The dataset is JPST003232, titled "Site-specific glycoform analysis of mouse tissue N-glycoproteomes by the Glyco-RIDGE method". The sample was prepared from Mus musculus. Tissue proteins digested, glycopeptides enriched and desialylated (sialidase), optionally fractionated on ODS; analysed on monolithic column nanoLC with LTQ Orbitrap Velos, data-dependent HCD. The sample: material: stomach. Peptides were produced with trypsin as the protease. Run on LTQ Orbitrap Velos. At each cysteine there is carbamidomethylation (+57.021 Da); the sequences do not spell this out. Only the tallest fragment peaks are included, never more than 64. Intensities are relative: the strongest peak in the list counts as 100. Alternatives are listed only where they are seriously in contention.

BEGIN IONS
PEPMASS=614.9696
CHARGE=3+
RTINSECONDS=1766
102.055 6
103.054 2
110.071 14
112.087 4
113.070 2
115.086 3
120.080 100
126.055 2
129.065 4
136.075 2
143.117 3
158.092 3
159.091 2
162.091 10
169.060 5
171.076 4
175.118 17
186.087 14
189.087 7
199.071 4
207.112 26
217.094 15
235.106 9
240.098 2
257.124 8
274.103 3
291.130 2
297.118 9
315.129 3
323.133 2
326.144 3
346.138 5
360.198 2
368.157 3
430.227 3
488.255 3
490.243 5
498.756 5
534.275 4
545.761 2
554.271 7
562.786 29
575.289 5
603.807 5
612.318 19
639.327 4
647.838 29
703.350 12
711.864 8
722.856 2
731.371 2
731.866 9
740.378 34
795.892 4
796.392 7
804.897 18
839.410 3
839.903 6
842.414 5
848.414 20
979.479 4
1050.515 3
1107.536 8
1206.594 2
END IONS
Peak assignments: 175.118 -> y1 +R, 360.198 -> y3 +GQ, 488.255 -> y5 +GA, 575.289 -> y6 +S, 703.350 -> y7 +Q, 430.227 -> y8++ +R, 498.756 -> y9++ +H, 534.275 -> y10++ +A, 562.786 -> y11++ +G, 612.318 -> y12++ +V, 647.838 -> y13++ +A, 711.864 -> y14++ +Q, 740.378 -> y15++ +G, 804.897 -> y16++ +E, 848.414 -> y17++ +S, 235.106 -> b2 +FS, 158.092 -> y1-NH3, 842.414 -> y8-NH3, 979.479 -> y9-NH3, 490.243 -> y9-NH3++, 1050.515 -> y10-NH3, 1107.536 -> y11-NH3, 554.271 -> y11-NH3++, 1206.594 -> y12-NH3, 603.807 -> y12-NH3++, 639.327 -> y13-NH3++, 731.371 -> y15-H2O++, 731.866 -> y15-NH3++, 795.892 -> y16-H2O++, 796.392 -> y16-NH3++, 839.410 -> y17-H2O++, 839.903 -> y17-NH3++, 217.094 -> b2-H2O, 346.138 -> b3-H2O, 207.112 -> a2, 129.065 -> int(GA), 186.087 -> int(GQ), 257.124 -> int(GQA), 274.103 -> int(SEG), 297.118 -> int(EGQ-H2O), 315.129 -> int(EGQ), 102.055 -> immonium E, 110.071 -> immonium H, 112.087 -> immonium R-NH3, 120.080 -> immonium F
Peptide: FSEGQAVGAHRQSGAGQR [high]
Formula: C75H119N29O26; Mass error: -0.6 ppm; Bonds covered: 15 of 17; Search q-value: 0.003; Precursor neutral mass: 1841.887 Da; Order taken from the database: G14-A15, G16-Q17